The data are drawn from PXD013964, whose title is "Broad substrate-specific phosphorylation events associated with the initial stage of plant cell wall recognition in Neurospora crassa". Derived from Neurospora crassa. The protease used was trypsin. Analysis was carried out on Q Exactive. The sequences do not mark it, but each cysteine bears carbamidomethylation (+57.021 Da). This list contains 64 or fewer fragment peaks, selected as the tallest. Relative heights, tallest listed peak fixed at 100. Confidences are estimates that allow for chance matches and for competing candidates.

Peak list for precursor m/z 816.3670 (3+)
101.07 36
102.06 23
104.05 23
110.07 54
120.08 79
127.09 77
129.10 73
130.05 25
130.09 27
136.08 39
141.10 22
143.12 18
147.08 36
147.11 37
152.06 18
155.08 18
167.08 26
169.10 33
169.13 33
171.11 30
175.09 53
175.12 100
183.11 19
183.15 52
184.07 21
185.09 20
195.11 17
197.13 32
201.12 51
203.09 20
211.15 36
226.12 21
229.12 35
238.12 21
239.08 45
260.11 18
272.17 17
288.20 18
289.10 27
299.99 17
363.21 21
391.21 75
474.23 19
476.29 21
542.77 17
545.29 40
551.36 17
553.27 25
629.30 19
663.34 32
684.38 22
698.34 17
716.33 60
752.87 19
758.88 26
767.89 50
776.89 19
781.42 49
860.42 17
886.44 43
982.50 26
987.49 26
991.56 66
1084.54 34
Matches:
1. AMGSNQAHSGQLT[Phospho]PTGLSSETHR (75%)
2. AMGSNQAHS[Phospho]GQLTPTGLSSETHR (15%)
From protein: Uncharacterized protein (NCU04088, Q7RWM1)
Taxon: Neurospora crassa
Fragment assignments (best match): 101.07 -> immonium Q | 102.06 -> immonium E | 104.05 -> immonium M | 110.07 -> immonium H | 175.09 -> a2 | 175.12 -> y1 | 203.09 -> b2 | 260.11 -> b3 | 542.77 -> y10²⁺ | 629.30 -> y5 | 716.33 -> y6 | 776.89 -> y15-H3PO4²⁺ | 886.44 -> y8 | 987.49 -> y9 | 1084.54 -> y10